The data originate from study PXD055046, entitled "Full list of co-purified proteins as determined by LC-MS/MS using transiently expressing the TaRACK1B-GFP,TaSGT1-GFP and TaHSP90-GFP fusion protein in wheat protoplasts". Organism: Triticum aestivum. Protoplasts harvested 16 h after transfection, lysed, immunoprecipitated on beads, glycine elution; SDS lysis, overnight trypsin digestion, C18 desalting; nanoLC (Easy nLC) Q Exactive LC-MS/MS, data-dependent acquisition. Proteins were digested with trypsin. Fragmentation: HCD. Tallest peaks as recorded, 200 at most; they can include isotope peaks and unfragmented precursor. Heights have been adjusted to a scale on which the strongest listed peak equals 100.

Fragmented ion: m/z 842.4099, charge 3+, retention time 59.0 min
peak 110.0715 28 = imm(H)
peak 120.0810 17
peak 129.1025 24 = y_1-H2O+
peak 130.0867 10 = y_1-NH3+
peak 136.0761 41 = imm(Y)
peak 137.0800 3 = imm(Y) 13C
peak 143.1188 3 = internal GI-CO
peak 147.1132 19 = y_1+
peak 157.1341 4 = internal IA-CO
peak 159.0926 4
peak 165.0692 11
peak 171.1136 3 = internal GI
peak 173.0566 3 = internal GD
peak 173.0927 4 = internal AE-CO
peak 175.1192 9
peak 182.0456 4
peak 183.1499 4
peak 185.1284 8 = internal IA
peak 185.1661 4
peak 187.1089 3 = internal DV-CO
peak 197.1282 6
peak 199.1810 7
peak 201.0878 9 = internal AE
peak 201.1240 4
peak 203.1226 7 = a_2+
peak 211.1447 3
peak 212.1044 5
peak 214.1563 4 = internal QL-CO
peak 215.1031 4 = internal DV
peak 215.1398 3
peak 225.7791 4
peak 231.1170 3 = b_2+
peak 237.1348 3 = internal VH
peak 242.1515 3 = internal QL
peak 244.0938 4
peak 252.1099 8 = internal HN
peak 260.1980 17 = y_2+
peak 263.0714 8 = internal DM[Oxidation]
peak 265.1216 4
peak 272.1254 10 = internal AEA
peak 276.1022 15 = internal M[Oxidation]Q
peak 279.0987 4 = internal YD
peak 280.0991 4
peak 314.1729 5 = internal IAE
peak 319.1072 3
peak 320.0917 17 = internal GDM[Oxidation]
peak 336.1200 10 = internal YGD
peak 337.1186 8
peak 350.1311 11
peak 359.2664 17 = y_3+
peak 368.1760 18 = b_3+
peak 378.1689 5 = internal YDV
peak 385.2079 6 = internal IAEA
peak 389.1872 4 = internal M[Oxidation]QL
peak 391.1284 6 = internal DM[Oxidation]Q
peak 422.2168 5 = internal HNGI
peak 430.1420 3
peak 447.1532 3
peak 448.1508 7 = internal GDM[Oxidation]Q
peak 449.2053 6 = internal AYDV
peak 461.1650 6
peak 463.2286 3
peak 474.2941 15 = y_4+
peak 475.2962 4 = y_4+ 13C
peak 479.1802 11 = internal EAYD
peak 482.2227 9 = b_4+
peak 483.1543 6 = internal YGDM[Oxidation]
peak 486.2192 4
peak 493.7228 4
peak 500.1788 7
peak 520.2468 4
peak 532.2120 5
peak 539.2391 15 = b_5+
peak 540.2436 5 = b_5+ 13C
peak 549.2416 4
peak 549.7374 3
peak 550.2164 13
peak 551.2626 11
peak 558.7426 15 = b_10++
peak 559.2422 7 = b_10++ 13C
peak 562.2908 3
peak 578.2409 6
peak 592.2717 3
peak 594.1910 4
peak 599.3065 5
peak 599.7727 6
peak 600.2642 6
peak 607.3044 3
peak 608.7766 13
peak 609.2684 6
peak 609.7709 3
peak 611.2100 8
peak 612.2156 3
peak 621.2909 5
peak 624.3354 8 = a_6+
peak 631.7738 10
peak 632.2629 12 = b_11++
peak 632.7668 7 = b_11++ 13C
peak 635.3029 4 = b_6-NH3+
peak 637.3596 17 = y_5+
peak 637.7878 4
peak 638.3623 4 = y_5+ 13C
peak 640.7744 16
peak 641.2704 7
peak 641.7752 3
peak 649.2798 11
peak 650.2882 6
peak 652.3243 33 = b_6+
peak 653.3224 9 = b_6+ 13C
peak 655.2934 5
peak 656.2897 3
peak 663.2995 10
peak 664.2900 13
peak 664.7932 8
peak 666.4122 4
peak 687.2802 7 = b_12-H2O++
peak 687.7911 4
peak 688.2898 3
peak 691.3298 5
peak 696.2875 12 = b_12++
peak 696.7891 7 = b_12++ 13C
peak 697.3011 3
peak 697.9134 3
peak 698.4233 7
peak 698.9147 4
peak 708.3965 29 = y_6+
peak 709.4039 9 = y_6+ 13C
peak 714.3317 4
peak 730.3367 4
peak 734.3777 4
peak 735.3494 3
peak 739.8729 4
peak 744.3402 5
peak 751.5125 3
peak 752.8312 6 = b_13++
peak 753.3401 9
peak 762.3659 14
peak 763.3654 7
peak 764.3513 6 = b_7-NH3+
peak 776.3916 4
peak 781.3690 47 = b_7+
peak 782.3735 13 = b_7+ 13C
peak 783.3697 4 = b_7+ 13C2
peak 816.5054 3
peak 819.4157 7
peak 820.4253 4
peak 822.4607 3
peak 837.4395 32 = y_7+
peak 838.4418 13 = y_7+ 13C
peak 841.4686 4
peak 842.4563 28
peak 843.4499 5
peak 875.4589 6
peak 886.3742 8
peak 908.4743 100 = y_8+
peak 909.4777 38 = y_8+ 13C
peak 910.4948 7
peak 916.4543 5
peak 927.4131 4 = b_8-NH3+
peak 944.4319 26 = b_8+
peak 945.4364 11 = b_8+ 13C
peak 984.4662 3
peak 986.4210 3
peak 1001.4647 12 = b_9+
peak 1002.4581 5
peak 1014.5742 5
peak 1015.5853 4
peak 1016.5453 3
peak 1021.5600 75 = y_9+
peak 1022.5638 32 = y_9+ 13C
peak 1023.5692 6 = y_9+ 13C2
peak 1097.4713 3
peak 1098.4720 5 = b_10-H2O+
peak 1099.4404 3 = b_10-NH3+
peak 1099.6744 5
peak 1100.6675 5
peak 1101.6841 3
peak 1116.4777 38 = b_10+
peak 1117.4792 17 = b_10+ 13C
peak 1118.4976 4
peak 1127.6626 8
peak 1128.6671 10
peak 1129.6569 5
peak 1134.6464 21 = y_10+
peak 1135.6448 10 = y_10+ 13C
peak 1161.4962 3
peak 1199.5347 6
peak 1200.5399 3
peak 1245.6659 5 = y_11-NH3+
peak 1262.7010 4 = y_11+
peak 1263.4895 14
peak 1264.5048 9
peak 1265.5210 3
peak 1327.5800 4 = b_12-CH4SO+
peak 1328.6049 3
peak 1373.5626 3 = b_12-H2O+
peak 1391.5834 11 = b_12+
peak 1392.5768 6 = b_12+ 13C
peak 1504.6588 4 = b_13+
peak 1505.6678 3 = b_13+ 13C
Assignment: MVHNGIEYGDM[Oxidation]QLIAEAYDVLK
P(correct): 99%
Modifications: oxidation on M11
Formula: C111H173N27O36S2
Matched intensity: 65%
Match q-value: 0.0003
Order taken from the database: M1-V2